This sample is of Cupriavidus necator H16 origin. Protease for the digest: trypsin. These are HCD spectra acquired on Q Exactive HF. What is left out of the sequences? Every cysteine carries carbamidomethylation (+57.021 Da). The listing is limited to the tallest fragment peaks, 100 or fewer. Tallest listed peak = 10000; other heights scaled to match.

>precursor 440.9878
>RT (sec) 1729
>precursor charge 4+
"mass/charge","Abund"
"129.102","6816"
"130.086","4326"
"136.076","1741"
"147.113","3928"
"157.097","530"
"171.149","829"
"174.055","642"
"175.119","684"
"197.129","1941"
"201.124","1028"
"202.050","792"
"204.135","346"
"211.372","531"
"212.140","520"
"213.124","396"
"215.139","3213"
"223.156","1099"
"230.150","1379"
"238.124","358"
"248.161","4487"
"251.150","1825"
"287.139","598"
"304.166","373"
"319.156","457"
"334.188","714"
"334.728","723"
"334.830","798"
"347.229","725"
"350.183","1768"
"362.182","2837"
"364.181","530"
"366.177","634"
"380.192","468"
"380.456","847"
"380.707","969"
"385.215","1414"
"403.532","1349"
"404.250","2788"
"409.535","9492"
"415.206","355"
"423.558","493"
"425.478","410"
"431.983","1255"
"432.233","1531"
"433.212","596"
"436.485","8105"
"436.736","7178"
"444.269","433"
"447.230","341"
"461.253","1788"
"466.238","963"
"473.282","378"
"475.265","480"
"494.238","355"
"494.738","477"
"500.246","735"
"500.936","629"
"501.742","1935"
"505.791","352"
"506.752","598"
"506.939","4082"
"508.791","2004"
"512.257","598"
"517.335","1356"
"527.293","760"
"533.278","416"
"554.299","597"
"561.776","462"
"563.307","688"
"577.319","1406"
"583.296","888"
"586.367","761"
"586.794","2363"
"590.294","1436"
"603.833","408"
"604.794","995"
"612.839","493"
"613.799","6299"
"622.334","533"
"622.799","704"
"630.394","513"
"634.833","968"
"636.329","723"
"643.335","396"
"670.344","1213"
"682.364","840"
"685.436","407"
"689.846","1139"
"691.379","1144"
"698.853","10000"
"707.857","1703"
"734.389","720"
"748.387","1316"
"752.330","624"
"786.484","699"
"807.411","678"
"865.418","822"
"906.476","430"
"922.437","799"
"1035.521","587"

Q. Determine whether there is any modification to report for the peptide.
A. None to report.

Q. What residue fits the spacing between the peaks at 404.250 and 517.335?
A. The match is leucine or isoleucine (L/I): gap 113.085, residue mass 113.084.

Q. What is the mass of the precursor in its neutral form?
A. Result 1759.922 Da; calc: (m/z − 1.00728) × 4.

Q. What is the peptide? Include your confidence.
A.
#1 ELHLDHERVDIGVTK - 99%

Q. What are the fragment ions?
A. 698.853 is b12-H2O 2+, 436.485 is precursor-H2O 4+, 436.736 is precursor-NH3 4+, 129.102 is y1-H2O, 613.799 is b10-H2O 2+, 248.161 is y2, 130.086 is y1-NH3, 506.939 is y13 3+, 147.113 is y1, 215.139 is a2, 362.182 is b3-H2O, 404.250 is y4, 508.791 is y9 2+, 251.150 is int. LH, 461.253 is y12 3+, 707.857 is b12 2+, 590.294 is b5-H2O, 385.215 is y10 3+, 577.319 is y10 2+, 230.150 is y2-H2O, 517.335 is y5, 748.387 is b13-H2O 2+, 670.344 is b11-H2O 2+, 691.379 is y12 2+, 223.156 is int. LH-CO, 201.124 is int. VT, 380.707 is y13 4+ M+1, 634.833 is y11 2+, 380.456 is y13 4+, 682.364 is y12-H2O 2+, 500.246 is int. ERVD, 347.229 is y3, 622.799 is b10 2+, 366.177 is int. HLD, 506.752 is b8-H2O 2+, 157.097 is int. GV, 364.181 is b6-H2O 2+, 423.558 is y11 3+, 475.265 is b4-H2O, 380.192 is b3, 444.269 is y8 2+